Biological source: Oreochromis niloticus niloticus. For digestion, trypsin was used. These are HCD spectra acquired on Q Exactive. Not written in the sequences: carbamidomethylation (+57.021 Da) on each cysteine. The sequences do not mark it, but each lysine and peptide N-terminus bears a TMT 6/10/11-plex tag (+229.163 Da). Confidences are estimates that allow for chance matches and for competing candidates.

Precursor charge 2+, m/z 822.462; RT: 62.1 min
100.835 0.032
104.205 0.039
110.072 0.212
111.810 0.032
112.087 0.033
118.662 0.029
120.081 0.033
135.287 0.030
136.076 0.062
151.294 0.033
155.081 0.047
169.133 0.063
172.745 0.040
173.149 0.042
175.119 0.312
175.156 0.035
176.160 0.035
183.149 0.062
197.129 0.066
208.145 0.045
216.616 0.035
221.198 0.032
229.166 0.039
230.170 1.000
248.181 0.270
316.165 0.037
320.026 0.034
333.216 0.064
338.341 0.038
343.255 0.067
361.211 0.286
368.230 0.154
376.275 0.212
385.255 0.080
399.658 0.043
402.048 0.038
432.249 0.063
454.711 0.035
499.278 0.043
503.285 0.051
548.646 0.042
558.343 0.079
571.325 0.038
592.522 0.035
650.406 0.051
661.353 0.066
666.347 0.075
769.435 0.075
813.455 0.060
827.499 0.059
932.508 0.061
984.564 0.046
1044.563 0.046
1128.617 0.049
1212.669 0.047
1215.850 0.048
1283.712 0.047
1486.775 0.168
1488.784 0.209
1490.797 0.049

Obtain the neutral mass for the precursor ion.
In daltons, 1642.909, from (m/z − 1.00728) × 2.

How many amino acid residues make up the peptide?
Length: 13 residues.

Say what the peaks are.
y1	175.12
y3	385.26
y7	769.44
y11	1212.67
y12	1283.71
b1	361.21
b2	432.25
b4	661.35
b7	932.51
b9	1128.62
y3-NH3	368.23
a1	333.22
p-H2O++	813.46
imm R-NH3	112.09
cleaved tag	230.17

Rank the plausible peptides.
* MATQLTGPVMPIR [99%]

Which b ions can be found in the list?
b1, b2, b4, b7 and b9.

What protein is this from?
60S ribosomal protein L13 (RPL13, I3JF29), residues 146 to 158.

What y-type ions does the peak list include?
y1, y3, y7, y11 and y12.